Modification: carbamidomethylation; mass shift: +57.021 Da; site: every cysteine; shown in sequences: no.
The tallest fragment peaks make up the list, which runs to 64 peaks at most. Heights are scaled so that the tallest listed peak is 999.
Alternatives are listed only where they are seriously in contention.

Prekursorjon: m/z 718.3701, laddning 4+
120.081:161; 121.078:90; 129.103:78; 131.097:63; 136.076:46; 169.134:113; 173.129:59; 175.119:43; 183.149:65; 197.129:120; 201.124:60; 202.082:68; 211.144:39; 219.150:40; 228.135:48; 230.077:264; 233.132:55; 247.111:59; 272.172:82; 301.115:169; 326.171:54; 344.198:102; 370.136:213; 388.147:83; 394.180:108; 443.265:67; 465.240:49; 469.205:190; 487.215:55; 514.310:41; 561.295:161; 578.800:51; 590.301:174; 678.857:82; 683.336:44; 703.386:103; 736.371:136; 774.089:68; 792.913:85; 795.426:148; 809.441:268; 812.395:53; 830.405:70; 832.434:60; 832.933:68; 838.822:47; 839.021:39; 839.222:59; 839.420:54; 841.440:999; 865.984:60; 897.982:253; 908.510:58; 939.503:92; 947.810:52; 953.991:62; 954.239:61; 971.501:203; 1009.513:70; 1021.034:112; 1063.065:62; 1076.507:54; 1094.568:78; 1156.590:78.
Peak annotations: 120.08 is imm(F), 169.13 is int(VP-28), 173.13 is int(TV-28), 175.12 is y1, 183.15 is int(LP-28), 197.13 is int(VP), 201.12 is int(TV), 202.08 is a2, 211.14 is int(LP), 228.14 is int(LN), 230.08 is b2, 247.11 is int(VM[+15.9949]), 272.17 is y2, 301.12 is b3, 326.17 is int(PLD), 344.20 is int(PVF), 370.14 is b4-18, 388.15 is b4, 394.18 is int(FVM[+15.9949]), 443.27 is int(VPVF), 469.21 is b5-18, 487.22 is b5, 514.31 is y4, 561.30 is y15(3+), 578.80 is y10(2+), 590.30 is int(PVFVM[+15.9949]), 678.86 is y12(2+), 683.34 is b7, 703.39 is int(PVFVM[+15.9949]L), 736.37 is y13(2+), 792.91 is y14(2+), 795.43 is y21(3+), 809.44 is y15-64(2+), 812.40 is b8-18, 830.41 is b8, 832.43 is y15-18(2+), 832.93 is y15-17(2+), 841.44 is y15(2+), 865.98 is y16-64(2+), 897.98 is y16(2+), 908.51 is y8, 939.50 is y17-64(2+), 971.50 is y17(2+), 1021.03 is y18(2+), 1076.51 is b10, 1094.57 is y19(2+), 1156.59 is y10
First choice: NDASVPVFVM[+15.9949]LPLDTVTM[+15.9949]SGHLNKPR
ID confidence: very high
Other contenders: none found
Formula: C125H204N34O39S2
Explained intensity: 85%
Protein: Beta-amylase 3, chloroplastic (BAM3, O23553)
Precursor neutral mass: 2869.451 Da
Order not fixed by the main ion series: N1-D2, P6-V7, T15-V16, T17-M18, S19-L22, N23-K24

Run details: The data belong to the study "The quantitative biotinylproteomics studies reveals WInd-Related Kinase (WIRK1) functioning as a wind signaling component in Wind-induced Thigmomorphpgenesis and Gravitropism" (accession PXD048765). Taxonomy: Arabidopsis thaliana. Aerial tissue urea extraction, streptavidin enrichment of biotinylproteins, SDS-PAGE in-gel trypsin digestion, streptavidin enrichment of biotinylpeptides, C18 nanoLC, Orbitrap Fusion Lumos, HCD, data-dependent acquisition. The sample: material: aerial parts; treatment: wind 4 m/s for 5 min; genotype: MKK2-TurboID transgenic. Acquired on Orbitrap Fusion Lumos.